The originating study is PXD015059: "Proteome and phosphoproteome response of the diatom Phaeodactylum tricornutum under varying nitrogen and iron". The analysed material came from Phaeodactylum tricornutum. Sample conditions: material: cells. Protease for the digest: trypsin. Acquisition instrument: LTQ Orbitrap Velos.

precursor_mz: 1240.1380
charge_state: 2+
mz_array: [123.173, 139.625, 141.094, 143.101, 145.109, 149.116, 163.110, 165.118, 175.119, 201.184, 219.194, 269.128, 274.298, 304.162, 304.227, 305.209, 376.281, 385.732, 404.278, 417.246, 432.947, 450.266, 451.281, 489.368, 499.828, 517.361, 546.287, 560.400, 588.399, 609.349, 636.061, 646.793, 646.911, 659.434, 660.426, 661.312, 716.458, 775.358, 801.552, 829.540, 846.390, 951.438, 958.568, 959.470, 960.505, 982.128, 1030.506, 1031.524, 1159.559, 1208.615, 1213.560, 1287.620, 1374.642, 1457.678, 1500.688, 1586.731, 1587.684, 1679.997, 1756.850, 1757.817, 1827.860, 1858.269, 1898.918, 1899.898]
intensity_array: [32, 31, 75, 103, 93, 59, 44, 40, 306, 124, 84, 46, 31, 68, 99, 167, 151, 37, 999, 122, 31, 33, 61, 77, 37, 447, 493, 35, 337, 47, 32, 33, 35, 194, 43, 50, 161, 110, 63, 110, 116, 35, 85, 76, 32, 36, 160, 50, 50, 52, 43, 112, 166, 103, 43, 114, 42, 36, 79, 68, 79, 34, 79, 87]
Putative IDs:
* [iTRAQ8plex]-VLAAGIEM[Oxidation]SQEALANDEIER	99%
Molecular formula: C97[13C]7H175N28[15N]O38S | Theoretical neutral mass: 2478.2579 Da | Share of listed intensity explained: 71% | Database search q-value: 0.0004 | Source protein: Uncharacterized protein (PHATRDRAFT_45653, B7FYE8) | Position in protein: 543-562 | Taxon: Phaeodactylum tricornutum | Residues the ladder does not order: none
Marked peaks:
| m/z | ion |
|---|---|
| 175.12 | y1 |
| 304.16 | y2 |
| 305.21 | whole tag |
| 376.28 | a1 |
| 404.28 | b1 |
| 417.25 | y3 |
| 489.37 | a2 |
| 517.36 | b2 |
| 546.29 | y4 |
| 560.40 | a3 |
| 588.40 | b3 |
| 659.43 | b4 |
| 661.31 | y5 |
| 716.46 | b5 |
| 775.36 | y6 |
| 829.54 | b6 |
| 846.39 | y7 |
| 958.57 | b7 |
| 959.47 | y8 |
| 1030.51 | y9 |
| 1159.56 | y10 |
| 1287.62 | y11 |
| 1374.64 | y12 |
| 1457.68 | y13-64 |
| 1586.73 | y14-64 |
| 1827.86 | y17-64 |